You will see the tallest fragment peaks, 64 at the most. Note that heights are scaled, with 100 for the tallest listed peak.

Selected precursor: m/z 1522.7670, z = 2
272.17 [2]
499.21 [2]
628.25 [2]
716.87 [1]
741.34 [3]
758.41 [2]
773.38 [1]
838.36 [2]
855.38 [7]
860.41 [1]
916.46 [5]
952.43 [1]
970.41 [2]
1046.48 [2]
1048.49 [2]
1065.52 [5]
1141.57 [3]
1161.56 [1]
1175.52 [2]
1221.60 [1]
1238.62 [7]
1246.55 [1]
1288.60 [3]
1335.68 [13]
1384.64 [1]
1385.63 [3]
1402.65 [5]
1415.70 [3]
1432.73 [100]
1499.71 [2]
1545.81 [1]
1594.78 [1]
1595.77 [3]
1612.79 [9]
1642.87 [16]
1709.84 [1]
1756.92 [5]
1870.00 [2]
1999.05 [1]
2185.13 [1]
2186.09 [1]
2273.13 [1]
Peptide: GVYLDPQSGEELNPIPPPPQPYQQQPR, near certain
Theoretical neutral mass: 3043.5039 Da
Precursor mass error: +5.1 ppm
Intensity explained: 87%
Measured neutral mass: 3043.519 Da
Residues whose order the peaks leave open: G1-Q7, G9-E10, P19-Q20, P21-Q25, P26-R27
Fragment annotation: 272.17 is y2, 499.21 is internal-PQSGE, 628.25 is internal-PQSGEE, 773.38 is b7, 860.41 is b8, 916.46 is y7, 1046.48 is b10, 1141.57 is y9, 1175.52 is b11, 1221.60 is y10-NH3, 1238.62 is y10, 1288.60 is b12, 1335.68 is y11, 1384.64 is b13-H2O, 1385.63 is b13-NH3, 1402.65 is b13, 1415.70 is y12-NH3, 1432.73 is y12, 1499.71 is b14, 1545.81 is y13, 1594.78 is b15-H2O, 1595.77 is b15-NH3, 1612.79 is b15, 1642.87 is y14, 1709.84 is b16, 1756.92 is y15, 1870.00 is y16, 1999.05 is y17

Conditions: Enzyme used for proteolysis: trypsin. Spectra were acquired by HCD fragmentation; the instrument was Orbitrap Fusion.